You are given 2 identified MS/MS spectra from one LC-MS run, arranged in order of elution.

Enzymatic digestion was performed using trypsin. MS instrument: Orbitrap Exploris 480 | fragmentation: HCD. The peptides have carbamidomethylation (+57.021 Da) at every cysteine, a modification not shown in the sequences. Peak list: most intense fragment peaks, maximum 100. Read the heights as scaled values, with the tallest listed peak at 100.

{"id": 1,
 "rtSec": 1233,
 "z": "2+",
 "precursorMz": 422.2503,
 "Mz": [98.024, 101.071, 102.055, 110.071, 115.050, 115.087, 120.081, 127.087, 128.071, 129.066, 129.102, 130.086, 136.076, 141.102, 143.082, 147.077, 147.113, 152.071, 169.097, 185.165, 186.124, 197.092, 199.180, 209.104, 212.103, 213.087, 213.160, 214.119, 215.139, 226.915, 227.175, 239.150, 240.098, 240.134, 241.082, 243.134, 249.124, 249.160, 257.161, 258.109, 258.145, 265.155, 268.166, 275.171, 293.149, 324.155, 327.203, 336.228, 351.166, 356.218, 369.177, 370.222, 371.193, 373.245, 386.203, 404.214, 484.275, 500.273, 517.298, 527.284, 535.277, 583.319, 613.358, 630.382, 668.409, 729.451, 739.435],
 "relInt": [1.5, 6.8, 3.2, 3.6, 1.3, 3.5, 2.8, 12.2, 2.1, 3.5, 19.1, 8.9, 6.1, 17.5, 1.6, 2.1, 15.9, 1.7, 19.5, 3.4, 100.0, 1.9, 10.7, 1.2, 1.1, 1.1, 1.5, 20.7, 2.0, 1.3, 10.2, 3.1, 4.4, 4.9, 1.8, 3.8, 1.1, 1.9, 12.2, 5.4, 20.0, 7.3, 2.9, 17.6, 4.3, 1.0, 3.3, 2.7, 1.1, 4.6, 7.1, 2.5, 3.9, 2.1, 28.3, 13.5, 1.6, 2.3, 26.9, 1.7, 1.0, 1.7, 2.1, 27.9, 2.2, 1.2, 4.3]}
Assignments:
Q immonium 101.07
E immonium 102.06
y1-H2O 129.10
y1-NH3 130.09
y1 147.11
int VI-CO 185.17
a2 186.12
b2-NH3 197.09
int II-CO 199.18
int VI 213.16
b2 214.12
int IE-CO 215.14
int II 227.18
int EQ-H2O 240.10
int IE 243.13
y2-H2O 257.16
int EQ 258.11
y2-NH3 258.15
y2 275.17
b3 327.20
int IIE 356.22
int IEQ 371.19
y3-H2O 386.20
y3 404.21
int IIEQ 484.28
y4-NH3 500.27
y4 517.30
y5-NH3 613.36
y5 630.38
y6 729.45
Top candidate: NVIIEQK (very high)
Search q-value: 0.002; Stretches of unproven order: none

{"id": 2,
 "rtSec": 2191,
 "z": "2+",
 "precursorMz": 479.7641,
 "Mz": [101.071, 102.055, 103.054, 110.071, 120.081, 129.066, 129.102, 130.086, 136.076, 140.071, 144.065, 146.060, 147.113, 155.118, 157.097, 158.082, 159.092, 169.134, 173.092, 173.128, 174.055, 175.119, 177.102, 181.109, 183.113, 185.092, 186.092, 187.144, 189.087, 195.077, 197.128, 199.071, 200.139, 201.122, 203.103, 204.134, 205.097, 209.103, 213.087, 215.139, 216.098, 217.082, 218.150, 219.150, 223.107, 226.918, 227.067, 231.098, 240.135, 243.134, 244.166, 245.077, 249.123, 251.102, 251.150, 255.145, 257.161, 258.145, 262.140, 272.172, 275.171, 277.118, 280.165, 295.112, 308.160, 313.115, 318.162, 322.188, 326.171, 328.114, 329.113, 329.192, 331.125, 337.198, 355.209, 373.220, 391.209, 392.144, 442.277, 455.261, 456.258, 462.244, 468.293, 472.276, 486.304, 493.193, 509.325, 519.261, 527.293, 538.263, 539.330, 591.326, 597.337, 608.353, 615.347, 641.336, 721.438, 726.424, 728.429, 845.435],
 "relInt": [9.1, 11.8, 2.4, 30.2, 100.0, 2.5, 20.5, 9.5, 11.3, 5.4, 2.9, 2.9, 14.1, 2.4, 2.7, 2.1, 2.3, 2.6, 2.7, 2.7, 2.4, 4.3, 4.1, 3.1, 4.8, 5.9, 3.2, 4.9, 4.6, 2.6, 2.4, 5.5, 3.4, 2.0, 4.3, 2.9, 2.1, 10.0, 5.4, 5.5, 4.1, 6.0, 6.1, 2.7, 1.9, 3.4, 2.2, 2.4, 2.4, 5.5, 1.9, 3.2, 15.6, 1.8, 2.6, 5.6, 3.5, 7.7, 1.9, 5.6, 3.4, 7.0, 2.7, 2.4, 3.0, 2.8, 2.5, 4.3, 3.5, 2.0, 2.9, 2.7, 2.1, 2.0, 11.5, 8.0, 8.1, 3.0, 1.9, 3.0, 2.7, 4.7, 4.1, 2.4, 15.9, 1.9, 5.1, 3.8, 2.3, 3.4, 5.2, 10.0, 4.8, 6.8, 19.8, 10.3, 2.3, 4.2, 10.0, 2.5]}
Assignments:
E immonium 102.06
y1 175.12
a2 203.10
b2-H2O 213.09
b2 231.10
y2-NH3 255.15
y2 272.17
b3-H2O 326.17
y3-H2O 355.21
y3 373.22
y4-H2O 468.29
y4 486.30
y5-H2O 597.34
y5 615.35
y6 728.43
Top candidate: TELEITPR (high)
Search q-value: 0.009; Stretches of unproven order: T1-E2